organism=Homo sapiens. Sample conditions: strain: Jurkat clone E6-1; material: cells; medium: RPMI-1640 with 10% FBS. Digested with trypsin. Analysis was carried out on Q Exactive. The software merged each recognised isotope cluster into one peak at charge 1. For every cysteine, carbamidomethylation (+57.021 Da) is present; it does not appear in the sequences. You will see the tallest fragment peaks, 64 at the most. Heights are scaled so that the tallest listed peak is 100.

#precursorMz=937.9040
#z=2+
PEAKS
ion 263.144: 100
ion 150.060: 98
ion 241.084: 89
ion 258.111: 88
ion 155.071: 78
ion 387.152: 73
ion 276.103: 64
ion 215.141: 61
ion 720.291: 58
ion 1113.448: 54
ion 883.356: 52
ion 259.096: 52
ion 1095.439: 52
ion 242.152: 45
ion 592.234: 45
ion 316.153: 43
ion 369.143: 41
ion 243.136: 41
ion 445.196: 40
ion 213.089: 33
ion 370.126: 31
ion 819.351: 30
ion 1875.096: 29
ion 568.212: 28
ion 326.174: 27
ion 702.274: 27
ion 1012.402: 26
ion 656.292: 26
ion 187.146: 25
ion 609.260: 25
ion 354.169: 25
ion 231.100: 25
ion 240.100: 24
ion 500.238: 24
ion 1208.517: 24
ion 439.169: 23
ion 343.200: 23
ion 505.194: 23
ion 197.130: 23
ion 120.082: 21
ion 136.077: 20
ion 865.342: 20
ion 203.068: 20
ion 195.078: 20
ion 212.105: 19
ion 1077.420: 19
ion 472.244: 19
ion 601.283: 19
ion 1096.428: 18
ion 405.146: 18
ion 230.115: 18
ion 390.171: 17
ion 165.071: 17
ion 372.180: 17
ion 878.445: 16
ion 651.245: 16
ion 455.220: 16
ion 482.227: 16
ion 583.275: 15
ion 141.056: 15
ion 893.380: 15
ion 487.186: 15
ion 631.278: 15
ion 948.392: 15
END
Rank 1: SDLEM[Oxidation]QYETLQEELM, probability 99%
Modifications: oxidation on M5 | Monoisotopic mass: 1873.7961 Da | Precursor error: -1.4 ppm | Intensity explained: 48% | Protein: Keratin, type I cytoskeletal 9 (KRT9, P35527) | Protein's organism: Homo sapiens | Specificity: one end was not made by the enzyme | Order not fixed by the main ion series: S1-D2, L10-E13
Fragment ions: 136.077 = imm(Y); 150.060 = y1; 203.068 = b2; 263.144 = y2; 316.153 = b3; 343.200 = internal-TLQ; 354.169 = internal-EEL-H2O; 369.143 = internal-QEE-H2O; 372.180 = internal-EEL; 387.152 = internal-QEE; 390.171 = internal-LEM[Oxidation]; 405.146 = internal-EM[Oxidation]Q; 439.169 = internal-M[Oxidation]QY; 445.196 = b4; 472.244 = internal-ETLQ; 500.238 = internal-LQEE; 568.212 = internal-EM[Oxidation]QY; 592.234 = b5; 631.278 = y5-H2O; 656.292 = b6-CH4SO; 720.291 = b6; 865.342 = b7-H2O; 883.356 = b7; 1012.402 = b8; 1095.439 = b9-H2O; 1096.428 = b9-NH3; 1113.448 = b9; 1208.517 = b10-H2O